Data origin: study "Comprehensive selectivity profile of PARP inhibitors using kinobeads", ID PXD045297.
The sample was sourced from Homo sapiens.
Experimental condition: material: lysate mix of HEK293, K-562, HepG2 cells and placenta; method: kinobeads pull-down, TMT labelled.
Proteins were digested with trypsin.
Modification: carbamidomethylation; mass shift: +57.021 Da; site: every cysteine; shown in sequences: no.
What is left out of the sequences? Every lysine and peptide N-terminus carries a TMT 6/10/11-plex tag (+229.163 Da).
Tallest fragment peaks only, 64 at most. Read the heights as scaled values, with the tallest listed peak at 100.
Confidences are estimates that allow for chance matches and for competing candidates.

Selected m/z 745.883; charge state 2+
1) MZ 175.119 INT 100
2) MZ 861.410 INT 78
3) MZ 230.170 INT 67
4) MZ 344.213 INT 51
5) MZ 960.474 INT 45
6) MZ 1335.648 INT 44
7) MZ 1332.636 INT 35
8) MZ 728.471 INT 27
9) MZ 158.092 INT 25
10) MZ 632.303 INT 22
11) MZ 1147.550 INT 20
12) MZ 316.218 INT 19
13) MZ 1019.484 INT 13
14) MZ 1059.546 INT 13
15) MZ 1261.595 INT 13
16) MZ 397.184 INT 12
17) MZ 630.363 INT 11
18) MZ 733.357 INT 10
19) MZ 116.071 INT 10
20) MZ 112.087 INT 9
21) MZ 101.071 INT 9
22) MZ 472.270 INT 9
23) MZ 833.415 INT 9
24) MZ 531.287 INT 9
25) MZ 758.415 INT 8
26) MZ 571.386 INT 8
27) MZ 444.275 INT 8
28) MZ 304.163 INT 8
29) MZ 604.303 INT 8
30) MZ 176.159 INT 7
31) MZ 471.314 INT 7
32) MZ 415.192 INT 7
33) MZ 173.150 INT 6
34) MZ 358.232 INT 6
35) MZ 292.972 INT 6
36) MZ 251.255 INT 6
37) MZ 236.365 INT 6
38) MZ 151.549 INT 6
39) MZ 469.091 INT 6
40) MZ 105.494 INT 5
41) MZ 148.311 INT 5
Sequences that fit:
#1 NQCTQVVQER, probability 99%
Molecular formula: C57[13C]4H104N19[15N]O21S | Calculated mass: 1489.7510 Da | Explained intensity: 72% | Backbone bonds with an ion: 9 of 9 | Measured neutral mass: 1489.751 Da | Residues the ladder does not order: none
Peaks accounted for: y1 175.119, b5 861.410, tag ion 230.170, b1 344.213, b6 960.474, y1-NH3 158.092, b3 632.303, y9 1147.550, a1 316.218, y8 1019.484, b7 1059.546, y5 630.363, b4 733.357, immonium R-NH3 112.087, immonium Q 101.071, b2 472.270, a5 833.415, y4 531.287, y6 758.415, a2 444.275, y2 304.163, a3 604.303, y3-NH3 415.192